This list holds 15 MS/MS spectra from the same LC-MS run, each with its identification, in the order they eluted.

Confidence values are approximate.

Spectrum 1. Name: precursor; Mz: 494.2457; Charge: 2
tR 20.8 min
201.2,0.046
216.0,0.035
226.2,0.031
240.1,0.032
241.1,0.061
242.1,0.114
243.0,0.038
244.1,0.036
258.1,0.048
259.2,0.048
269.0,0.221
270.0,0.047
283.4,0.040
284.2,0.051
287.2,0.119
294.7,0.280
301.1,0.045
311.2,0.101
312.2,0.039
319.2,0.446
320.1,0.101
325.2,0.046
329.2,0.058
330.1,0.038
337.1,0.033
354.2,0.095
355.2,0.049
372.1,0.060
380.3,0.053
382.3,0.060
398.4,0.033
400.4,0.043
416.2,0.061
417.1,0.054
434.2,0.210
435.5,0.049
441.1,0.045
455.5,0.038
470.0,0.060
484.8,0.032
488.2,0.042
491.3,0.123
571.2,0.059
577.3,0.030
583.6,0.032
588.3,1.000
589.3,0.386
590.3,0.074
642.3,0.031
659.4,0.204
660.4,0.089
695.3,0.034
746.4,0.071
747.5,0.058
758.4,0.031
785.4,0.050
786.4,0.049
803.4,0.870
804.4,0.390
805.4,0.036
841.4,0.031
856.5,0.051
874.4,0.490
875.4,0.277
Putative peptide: IAGSAPGN[Deamidated]GSR
Est. probability: 98%
Precursor error: -1.3 ppm | Backbone bonds with an ion: 8 of 10 | Stretches of unproven order: G9-R11
Peak assignments:
319.2	y(3)
434.2	y(4)
491.3	y(5)
588.3	y(6)
294.7	y(6)++
659.4	y(7)
746.4	y(8)
803.4	y(9)
874.4	y(10)
242.1	b(3)
329.2	b(4)
416.2	y(4)-H2O
571.2	y(6)-NH3
642.3	y(7)-NH3
856.5	y(10)-H2O
311.2	b(4)-H2O
382.3	b(5)-H2O
589.3	y(6) M+1
660.4	y(7) M+1
804.4	y(9) M+1
875.4	y(10) M+1

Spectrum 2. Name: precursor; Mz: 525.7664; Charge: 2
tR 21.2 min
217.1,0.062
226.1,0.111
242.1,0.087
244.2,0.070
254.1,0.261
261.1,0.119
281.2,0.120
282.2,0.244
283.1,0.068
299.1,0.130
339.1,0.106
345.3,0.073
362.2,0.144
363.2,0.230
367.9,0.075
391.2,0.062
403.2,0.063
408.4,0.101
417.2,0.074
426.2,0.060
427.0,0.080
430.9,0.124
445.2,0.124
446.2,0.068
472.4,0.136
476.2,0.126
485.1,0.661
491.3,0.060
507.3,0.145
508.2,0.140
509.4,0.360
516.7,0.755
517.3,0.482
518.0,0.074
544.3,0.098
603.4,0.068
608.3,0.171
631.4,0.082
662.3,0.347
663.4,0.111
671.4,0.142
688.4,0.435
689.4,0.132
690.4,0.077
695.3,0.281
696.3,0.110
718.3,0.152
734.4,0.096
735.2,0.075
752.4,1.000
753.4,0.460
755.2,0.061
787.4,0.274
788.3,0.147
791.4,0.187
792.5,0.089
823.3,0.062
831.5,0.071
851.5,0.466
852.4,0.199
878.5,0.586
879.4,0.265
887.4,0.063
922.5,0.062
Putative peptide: QAVGSVM[Oxidation]TNK
Est. probability: 99%
Precursor error: +0.7 ppm | Backbone bonds with an ion: 8 of 9 | Stretches of unproven order: N9-K10
Peak assignments:
261.1	y(2)
362.2	y(3)
509.4	y(4)
608.3	y(5)
695.3	y(6)
752.4	y(7)
851.5	y(8)
922.5	y(9)
299.1	b(3)
244.2	y(2)-NH3
491.3	y(4)-H2O
734.4	y(7)-H2O
281.2	b(3)-H2O
282.2	b(3)-NH3
339.1	b(4)-NH3
671.4	b(7)-H2O
887.4	b(9)-NH3
516.7	parent-H2O++
696.3	y(6) M+1
753.4	y(7) M+1
852.4	y(8) M+1

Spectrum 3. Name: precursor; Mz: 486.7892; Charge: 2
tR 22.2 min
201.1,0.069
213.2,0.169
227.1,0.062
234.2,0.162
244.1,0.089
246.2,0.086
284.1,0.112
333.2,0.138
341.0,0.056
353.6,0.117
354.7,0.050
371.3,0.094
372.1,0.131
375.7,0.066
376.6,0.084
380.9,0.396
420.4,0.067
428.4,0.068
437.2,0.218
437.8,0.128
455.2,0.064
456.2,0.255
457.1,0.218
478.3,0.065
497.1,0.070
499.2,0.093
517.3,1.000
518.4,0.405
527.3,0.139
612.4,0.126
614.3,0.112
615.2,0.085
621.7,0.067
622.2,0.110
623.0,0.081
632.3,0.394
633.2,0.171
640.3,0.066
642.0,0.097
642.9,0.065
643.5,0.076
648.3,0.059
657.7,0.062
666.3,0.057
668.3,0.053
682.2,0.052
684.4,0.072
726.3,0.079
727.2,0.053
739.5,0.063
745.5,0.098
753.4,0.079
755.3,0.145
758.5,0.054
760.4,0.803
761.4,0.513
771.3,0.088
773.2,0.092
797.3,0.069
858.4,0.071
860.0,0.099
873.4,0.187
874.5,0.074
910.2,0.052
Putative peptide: VLKDPSVSK
Est. probability: 99%
Precursor error: -1.3 ppm | Backbone bonds with an ion: 6 of 8 | Stretches of unproven order: P5-S6, S8-K9
Peak assignments:
234.2	y(2)
333.2	y(3)
517.3	y(5)
632.3	y(6)
760.4	y(7)
380.9	y(7)++
873.4	y(8)
437.2	y(8)++
213.2	b(2)
456.2	b(4)
640.3	b(6)
739.5	b(7)
499.2	y(5)-H2O
614.3	y(6)-H2O
518.4	y(5) M+1
633.2	y(6) M+1
761.4	y(7) M+1
874.5	y(8) M+1

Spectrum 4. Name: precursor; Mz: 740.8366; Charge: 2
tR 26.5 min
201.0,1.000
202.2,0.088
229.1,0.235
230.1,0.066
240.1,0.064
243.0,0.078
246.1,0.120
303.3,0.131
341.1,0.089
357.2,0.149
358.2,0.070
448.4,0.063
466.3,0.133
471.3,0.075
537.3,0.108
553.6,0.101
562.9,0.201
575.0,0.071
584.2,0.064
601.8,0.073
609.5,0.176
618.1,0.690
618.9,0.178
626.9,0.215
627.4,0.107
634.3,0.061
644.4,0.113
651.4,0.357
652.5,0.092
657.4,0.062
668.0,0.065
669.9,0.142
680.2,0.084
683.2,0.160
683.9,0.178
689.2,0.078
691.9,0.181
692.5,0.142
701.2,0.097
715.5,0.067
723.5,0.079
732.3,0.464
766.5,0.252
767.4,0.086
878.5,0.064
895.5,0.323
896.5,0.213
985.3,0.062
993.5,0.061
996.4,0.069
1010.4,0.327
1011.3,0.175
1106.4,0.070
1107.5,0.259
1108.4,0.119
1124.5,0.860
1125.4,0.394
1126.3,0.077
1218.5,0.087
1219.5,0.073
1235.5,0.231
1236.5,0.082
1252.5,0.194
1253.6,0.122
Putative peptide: DLQNDEDNAYRK
Est. probability: 99%
Precursor error: -0.2 ppm | Backbone bonds with an ion: 9 of 11 | Stretches of unproven order: D1-L2, R11-K12
Peak assignments:
303.3	y(2)
466.3	y(3)
537.3	y(4)
651.4	y(5)
766.5	y(6)
895.5	y(7)
1010.4	y(8)
1124.5	y(9)
562.9	y(9)++
1252.5	y(10)
626.9	y(10)++
229.1	b(2)
357.2	b(3)
471.3	b(4)
715.5	b(6)
634.3	y(5)-NH3
878.5	y(7)-NH3
993.5	y(8)-NH3
1106.4	y(9)-H2O
1107.5	y(9)-NH3
1235.5	y(10)-NH3
201.0	a(2)
732.3	parent-H2O++
652.5	y(5) M+1
767.4	y(6) M+1
896.5	y(7) M+1
1011.3	y(8) M+1
1108.4	y(9)-NH3 M+1
1125.4	y(9) M+1
1236.5	y(10)-NH3 M+1
1253.6	y(10) M+1

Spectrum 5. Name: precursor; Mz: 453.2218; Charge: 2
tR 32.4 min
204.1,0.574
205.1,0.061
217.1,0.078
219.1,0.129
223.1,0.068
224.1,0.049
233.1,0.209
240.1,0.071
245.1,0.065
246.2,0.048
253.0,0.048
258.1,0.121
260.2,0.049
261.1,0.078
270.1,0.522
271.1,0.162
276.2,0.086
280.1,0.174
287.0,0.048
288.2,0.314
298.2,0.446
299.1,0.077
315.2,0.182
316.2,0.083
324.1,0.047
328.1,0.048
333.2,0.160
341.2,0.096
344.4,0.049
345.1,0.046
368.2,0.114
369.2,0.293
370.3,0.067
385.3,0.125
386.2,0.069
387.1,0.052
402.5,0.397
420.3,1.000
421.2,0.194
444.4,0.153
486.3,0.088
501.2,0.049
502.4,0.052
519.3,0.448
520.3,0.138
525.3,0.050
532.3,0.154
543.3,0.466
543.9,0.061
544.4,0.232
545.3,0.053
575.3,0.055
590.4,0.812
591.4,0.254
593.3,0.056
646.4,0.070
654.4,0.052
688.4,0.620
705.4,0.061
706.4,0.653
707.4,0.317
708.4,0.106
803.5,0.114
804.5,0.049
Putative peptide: EWAVSEGK
Est. probability: 99%
Precursor error: +0.0 ppm | Backbone bonds with an ion: 5 of 7 | Stretches of unproven order: E1-W2, G7-K8
Peak assignments:
204.1	y(2)
333.2	y(3)
420.3	y(4)
519.3	y(5)
260.2	y(5)++
590.4	y(6)
486.3	b(4)
315.2	y(3)-H2O
502.4	y(5)-NH3
298.2	b(2)-H2O
369.2	b(3)-H2O
288.2	a(2)
444.4	parent-H2O++
370.3	b(3)-H2O M+1
421.2	y(4) M+1
520.3	y(5) M+1
591.4	y(6) M+1

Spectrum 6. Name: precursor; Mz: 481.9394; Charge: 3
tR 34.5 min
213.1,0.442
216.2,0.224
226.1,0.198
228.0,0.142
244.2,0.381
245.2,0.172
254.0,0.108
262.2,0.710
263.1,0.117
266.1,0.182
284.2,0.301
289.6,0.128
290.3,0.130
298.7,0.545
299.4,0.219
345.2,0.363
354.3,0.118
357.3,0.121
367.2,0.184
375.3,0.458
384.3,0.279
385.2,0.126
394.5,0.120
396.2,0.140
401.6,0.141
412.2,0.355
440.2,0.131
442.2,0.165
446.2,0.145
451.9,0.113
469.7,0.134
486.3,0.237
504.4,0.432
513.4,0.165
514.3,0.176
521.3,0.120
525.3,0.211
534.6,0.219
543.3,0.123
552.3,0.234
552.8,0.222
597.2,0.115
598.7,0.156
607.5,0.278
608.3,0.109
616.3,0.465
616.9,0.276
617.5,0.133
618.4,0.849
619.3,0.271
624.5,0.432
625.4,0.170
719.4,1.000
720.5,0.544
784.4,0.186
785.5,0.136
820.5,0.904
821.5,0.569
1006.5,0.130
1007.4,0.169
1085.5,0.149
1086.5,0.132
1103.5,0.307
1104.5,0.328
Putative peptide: LVKPSVTTNEIDK
Est. probability: 99%
Precursor error: -1.2 ppm | Backbone bonds with an ion: 9 of 12 | Stretches of unproven order: L1-V2, S5-V6, D12-K13
Peak assignments:
262.2	y(2)
375.3	y(3)
504.4	y(4)
618.4	y(5)
719.4	y(6)
820.5	y(7)
1006.5	y(9)
1103.5	y(10)
552.3	y(10)++
616.3	y(11)++
213.1	b(2)
624.5	b(6)
486.3	y(4)-H2O
354.3	b(7)-H2O++
619.3	y(5) M+1
625.4	b(6) M+1
720.5	y(6) M+1
821.5	y(7) M+1

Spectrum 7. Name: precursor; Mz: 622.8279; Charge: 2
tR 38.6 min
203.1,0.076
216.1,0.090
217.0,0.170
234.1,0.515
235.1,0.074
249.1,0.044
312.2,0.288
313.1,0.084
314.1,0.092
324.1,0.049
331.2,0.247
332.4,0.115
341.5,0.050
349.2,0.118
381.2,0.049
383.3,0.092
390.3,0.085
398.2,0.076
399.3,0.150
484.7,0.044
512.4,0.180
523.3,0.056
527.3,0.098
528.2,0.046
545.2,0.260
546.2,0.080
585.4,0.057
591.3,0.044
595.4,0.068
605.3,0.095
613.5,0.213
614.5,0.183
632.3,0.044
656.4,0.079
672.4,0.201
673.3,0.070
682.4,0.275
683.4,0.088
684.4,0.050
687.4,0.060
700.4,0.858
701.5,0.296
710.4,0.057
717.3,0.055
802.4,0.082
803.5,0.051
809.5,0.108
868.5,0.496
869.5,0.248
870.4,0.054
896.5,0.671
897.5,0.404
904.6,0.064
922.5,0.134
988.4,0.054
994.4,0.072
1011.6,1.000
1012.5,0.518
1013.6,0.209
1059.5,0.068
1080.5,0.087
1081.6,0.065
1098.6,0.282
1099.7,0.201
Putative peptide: RLLETSPVDSQ
Est. probability: 99%
Precursor error: +0.3 ppm | Backbone bonds with an ion: 8 of 10 | Stretches of unproven order: R1-L3
Peak assignments:
234.1	y(2)
349.2	y(3)
545.2	y(5)
632.3	y(6)
383.3	b(3)
512.4	b(4)
613.5	b(5)
700.4	b(6)
399.3	b(7)++
896.5	b(8)
1011.6	b(9)
1098.6	b(10)
216.1	y(2)-H2O
217.0	y(2)-NH3
331.2	y(3)-H2O
527.3	y(5)-H2O
595.4	b(5)-H2O
682.4	b(6)-H2O
1080.5	b(10)-H2O
585.4	a(5)
672.4	a(6)
868.5	a(8)
546.2	y(5) M+1
701.5	b(6) M+1
897.5	b(8) M+1
1012.5	b(9) M+1
1099.7	b(10) M+1

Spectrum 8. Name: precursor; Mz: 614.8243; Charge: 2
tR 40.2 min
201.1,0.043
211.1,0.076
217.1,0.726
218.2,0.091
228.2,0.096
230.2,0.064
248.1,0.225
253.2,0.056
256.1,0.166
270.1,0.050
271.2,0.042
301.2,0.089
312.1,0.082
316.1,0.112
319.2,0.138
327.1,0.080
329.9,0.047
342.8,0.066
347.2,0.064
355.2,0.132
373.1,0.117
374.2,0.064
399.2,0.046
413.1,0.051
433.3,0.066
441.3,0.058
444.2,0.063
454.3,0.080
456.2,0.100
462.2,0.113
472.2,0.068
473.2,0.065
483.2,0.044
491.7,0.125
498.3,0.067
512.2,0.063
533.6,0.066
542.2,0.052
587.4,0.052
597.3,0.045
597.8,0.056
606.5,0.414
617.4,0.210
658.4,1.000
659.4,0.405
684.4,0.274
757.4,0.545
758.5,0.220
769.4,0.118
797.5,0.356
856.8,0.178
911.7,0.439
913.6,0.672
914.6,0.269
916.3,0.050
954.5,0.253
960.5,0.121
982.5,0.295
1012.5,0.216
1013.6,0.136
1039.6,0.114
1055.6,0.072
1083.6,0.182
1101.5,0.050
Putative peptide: SEVGVVPVDEAK
Est. probability: 99%
Precursor error: -0.5 ppm | Backbone bonds with an ion: 8 of 11 | Stretches of unproven order: S1-E2, P7-V8, A11-K12
Peak assignments:
218.2	y(2)
347.2	y(3)
462.2	y(4)
658.4	y(6)
329.9	y(6)++
757.4	y(7)
913.6	y(9)
1012.5	y(10)
217.1	b(2)
316.1	b(3)
373.1	b(4)
472.2	b(5)
201.1	y(2)-NH3
355.2	b(4)-H2O
454.3	b(5)-H2O
659.4	y(6) M+1
758.5	y(7) M+1
914.6	y(9) M+1
1013.6	y(10) M+1

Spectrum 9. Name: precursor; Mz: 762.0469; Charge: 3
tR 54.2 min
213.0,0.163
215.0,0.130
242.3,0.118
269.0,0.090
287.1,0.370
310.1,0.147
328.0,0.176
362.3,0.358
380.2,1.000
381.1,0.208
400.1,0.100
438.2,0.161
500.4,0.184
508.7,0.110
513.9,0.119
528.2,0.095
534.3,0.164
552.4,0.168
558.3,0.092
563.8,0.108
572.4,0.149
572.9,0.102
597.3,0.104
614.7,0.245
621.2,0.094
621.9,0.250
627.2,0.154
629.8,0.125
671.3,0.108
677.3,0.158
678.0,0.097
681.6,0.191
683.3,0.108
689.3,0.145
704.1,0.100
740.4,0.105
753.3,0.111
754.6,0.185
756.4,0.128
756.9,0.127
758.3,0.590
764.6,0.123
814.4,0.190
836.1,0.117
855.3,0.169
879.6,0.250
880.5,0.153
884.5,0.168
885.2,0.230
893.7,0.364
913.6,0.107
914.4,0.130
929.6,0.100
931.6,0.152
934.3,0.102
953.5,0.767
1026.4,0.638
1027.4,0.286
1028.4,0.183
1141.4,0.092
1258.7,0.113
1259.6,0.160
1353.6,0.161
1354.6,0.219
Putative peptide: ELHPVLKNPDDPDTVDVIMH
Est. probability: 99%
Precursor error: -0.7 ppm | Backbone bonds with an ion: 12 of 19 | Stretches of unproven order: E1-L2, P4-L6, K7-N8, P9-D10, T14-V15, M19-H20
Peak assignments:
287.1	y(2)
400.1	y(3)
814.4	y(7)
929.6	y(8)
1026.4	y(9)
513.9	y(9)++
1141.4	y(10)
1353.6	y(12)
677.3	y(12)++
953.5	y(17)++
681.6	y(18)+++
380.2	b(3)
689.3	b(6)
931.6	b(8)
572.4	b(10)++
1258.7	b(11)
629.8	b(11)++
836.1	b(15)++
893.7	b(16)++
558.3	b(5)-H2O
671.3	b(6)-H2O
913.6	b(8)-H2O
884.5	b(16)-H2O++
215.0	a(2)
756.4	parent-H2O+++
381.1	b(3) M+1
1027.4	y(9) M+1

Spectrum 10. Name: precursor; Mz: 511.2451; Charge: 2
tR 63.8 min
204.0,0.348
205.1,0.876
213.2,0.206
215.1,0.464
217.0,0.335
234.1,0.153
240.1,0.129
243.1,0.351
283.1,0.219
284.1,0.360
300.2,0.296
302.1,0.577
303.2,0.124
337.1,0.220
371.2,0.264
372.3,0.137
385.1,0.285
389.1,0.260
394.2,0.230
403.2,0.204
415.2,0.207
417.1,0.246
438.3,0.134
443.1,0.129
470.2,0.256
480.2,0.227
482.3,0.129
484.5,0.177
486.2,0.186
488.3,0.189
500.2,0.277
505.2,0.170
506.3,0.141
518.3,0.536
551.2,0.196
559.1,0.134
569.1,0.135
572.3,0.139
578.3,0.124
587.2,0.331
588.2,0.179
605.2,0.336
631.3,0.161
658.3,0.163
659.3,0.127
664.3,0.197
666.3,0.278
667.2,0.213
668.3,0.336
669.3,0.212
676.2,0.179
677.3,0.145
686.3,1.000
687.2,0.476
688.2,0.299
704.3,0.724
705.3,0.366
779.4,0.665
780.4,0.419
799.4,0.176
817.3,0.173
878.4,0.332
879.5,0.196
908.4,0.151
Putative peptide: TDWDSVIVS
Est. probability: 99%
Precursor error: -0.7 ppm | Backbone bonds with an ion: 6 of 8 | Stretches of unproven order: T1-D2, V8-S9
Peak assignments:
205.1	y(2)
417.1	y(4)
217.0	b(2)
403.2	b(3)
518.3	b(4)
605.2	b(5)
704.3	b(6)
817.3	b(7)
300.2	y(3)-H2O
385.1	b(3)-H2O
500.2	b(4)-H2O
587.2	b(5)-H2O
686.3	b(6)-H2O
799.4	b(7)-H2O
687.2	b(6)-H2O M+1
705.3	b(6) M+1

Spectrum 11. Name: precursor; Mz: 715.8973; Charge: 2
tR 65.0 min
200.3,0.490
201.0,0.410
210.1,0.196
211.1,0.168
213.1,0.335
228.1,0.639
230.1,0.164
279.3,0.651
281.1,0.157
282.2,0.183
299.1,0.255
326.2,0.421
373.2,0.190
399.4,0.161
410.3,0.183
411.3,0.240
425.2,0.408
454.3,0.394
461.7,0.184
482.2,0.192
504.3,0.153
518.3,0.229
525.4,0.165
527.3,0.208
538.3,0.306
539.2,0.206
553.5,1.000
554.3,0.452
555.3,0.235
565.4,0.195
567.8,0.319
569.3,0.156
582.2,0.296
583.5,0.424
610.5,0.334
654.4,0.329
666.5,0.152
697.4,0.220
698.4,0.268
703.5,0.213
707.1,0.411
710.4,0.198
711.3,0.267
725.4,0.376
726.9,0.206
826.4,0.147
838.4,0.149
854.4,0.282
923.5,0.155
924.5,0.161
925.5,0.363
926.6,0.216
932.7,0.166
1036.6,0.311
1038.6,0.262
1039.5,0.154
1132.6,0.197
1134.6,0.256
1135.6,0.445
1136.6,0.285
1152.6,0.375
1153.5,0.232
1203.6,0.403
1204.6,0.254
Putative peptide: QVAEATKPDLVIF
Est. probability: 99%
Precursor error: -1.1 ppm | Backbone bonds with an ion: 5 of 12 | Stretches of unproven order: Q1-V2, E4-A5, T6-K7, P8-V11, I12-F13
Peak assignments:
279.3	y(2)
703.5	y(6)
932.7	y(8)
1132.6	y(10)
1203.6	y(11)
228.1	b(2)
299.1	b(3)
1152.6	b(11)
210.1	b(2)-H2O
281.1	b(3)-H2O
282.2	b(3)-NH3
410.3	b(4)-H2O
411.3	b(4)-NH3
482.2	b(5)-NH3
582.2	b(6)-H2O
710.4	b(7)-H2O
711.3	b(7)-NH3
923.5	b(9)-NH3
1134.6	b(11)-H2O
200.3	a(2)
707.1	parent-H2O++
1153.5	b(11) M+1
1204.6	y(11) M+1

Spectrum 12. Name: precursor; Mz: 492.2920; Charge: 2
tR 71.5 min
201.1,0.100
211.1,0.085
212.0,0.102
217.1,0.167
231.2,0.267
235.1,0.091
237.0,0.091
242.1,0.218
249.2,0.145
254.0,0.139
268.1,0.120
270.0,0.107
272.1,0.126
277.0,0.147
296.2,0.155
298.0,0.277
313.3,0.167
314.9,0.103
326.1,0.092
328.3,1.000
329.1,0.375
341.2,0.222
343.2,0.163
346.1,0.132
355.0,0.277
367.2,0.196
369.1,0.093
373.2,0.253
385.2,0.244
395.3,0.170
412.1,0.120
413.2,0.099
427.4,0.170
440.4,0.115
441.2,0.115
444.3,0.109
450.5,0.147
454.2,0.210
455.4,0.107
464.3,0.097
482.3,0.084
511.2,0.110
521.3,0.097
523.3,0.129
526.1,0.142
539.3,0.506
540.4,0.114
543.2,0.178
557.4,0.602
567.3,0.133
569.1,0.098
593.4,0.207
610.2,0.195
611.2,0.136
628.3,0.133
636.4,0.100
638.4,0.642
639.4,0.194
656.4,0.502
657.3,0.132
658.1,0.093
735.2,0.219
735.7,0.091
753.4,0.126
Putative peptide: ALGVDTVPVL
Est. probability: 99%
Precursor error: -0.5 ppm | Backbone bonds with an ion: 5 of 9 | Stretches of unproven order: A1-G3, D5-T6, V9-L10
Peak assignments:
231.2	y(2)
328.3	y(3)
427.4	y(4)
242.1	b(3)
341.2	b(4)
557.4	b(6)
656.4	b(7)
753.4	b(8)
539.3	b(6)-H2O
638.4	b(7)-H2O
540.4	b(6)-H2O M+1
639.4	b(7)-H2O M+1
657.3	b(7) M+1

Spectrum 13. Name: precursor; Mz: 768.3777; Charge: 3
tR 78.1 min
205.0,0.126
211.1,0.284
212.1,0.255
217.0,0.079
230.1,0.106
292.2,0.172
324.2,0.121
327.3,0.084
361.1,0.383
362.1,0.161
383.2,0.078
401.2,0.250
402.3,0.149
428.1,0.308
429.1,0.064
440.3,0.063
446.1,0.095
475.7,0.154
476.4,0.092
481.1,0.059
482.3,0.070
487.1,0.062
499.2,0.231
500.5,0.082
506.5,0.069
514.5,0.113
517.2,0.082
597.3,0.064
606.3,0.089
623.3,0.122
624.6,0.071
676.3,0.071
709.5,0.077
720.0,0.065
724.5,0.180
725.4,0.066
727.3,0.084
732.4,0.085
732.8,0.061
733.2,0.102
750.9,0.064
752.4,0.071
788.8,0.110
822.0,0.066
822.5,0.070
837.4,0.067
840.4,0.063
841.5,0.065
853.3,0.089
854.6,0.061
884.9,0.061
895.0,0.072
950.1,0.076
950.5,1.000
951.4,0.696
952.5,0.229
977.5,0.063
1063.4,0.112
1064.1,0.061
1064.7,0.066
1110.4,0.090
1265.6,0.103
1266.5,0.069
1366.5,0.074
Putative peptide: DTQTAPILPTSDLPTEFDWR
Est. probability: 99%
Precursor error: -0.2 ppm | Backbone bonds with an ion: 13 of 19 | Stretches of unproven order: D1-T2, Q3-T4, P6-I7, S11-D12, F17-D18, W19-R20
Peak assignments:
361.1	y(2)
623.3	y(4)
752.4	y(5)
853.3	y(6)
950.5	y(7)
475.7	y(7)++
1063.4	y(8)
1265.6	y(10)
1366.5	y(11)
732.4	y(12)++
788.8	y(13)++
217.0	b(2)
446.1	b(4)
517.2	b(5)
727.3	b(7)
840.4	b(8)
606.3	y(4)-NH3
428.1	b(4)-H2O
499.2	b(5)-H2O
597.3	b(6)-NH3
951.4	y(7) M+1
1266.5	y(10) M+1

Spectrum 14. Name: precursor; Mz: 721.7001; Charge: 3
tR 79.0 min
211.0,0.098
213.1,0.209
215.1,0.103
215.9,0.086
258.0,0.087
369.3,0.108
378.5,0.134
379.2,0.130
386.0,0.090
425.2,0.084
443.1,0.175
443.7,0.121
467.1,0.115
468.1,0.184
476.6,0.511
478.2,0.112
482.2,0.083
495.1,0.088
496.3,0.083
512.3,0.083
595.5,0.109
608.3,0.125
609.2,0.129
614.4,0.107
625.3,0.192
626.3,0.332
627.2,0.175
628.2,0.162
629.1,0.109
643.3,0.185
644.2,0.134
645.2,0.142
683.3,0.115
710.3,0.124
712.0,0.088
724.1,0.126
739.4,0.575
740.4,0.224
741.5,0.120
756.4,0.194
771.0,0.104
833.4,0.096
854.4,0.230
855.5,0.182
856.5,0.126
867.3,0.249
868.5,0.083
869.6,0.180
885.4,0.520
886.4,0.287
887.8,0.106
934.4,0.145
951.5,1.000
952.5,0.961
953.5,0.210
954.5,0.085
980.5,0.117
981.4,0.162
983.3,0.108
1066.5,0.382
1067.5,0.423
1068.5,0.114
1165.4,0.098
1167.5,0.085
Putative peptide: QEQGSLLELVDPDLGTSFSK
Est. probability: 99%
Precursor error: +1.9 ppm | Backbone bonds with an ion: 10 of 19 | Stretches of unproven order: Q1-E2, Q3-L6, L9-V10, G15-T16, S17-K20
Peak assignments:
468.1	y(4)
626.3	y(6)
739.4	y(7)
854.4	y(8)
951.5	y(9)
476.6	y(9)++
1066.5	y(10)
258.0	b(2)
643.3	b(6)
756.4	b(7)
885.4	b(8)
608.3	y(6)-H2O
425.2	b(4)-H2O
625.3	b(6)-H2O
980.5	b(9)-H2O
627.2	y(6) M+1
740.4	y(7) M+1
886.4	b(8) M+1

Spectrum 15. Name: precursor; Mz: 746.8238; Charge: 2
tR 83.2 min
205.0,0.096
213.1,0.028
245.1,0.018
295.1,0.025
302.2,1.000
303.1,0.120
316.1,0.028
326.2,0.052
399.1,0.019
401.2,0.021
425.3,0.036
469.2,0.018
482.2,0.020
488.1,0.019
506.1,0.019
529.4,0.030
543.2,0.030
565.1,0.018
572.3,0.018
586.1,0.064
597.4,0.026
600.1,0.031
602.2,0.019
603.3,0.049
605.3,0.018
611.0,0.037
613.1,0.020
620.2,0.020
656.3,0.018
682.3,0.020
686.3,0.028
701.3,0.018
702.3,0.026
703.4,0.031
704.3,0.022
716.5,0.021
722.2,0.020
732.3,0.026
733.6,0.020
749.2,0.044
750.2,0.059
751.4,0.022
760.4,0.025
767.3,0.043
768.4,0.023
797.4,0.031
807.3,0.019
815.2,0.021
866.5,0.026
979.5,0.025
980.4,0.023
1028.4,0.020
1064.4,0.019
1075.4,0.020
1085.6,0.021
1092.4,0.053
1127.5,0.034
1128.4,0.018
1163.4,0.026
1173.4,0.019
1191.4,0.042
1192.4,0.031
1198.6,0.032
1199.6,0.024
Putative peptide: GM[Oxidation]GEDNFPDLVPW
Est. probability: 99%
Precursor error: -0.7 ppm | Backbone bonds with an ion: 6 of 12 | Stretches of unproven order: G1-D5, P8-D9, P12-W13
Peak assignments:
302.2	y(2)
401.2	y(3)
506.1	b(5)
620.2	b(6)
767.3	b(7)
979.5	b(9)
1092.4	b(10)
1191.4	b(11)
488.1	b(5)-H2O
749.2	b(7)-H2O
750.2	b(7)-NH3
1075.4	b(10)-NH3
1173.4	b(11)-H2O
205.0	y(1) or b(2)
751.4	b(7)-NH3 M+1
768.4	b(7) M+1
1192.4	b(11) M+1

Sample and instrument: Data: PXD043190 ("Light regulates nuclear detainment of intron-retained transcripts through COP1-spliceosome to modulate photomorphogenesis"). Sample origin: Arabidopsis thaliana. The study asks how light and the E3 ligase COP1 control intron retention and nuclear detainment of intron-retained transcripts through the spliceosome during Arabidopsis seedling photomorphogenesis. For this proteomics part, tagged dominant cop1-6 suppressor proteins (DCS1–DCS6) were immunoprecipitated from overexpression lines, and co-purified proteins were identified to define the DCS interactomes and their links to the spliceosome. Sample details: genotype: DCS6 overexpression (YFP tag); treatment: immunoprecipitation bait DCS6 (YFP tag). For digestion, trypsin was used. Mass spectrometer Orbitrap Fusion, fragmentation HCD. The fragment scans are low resolution (about ±0.5 m/z).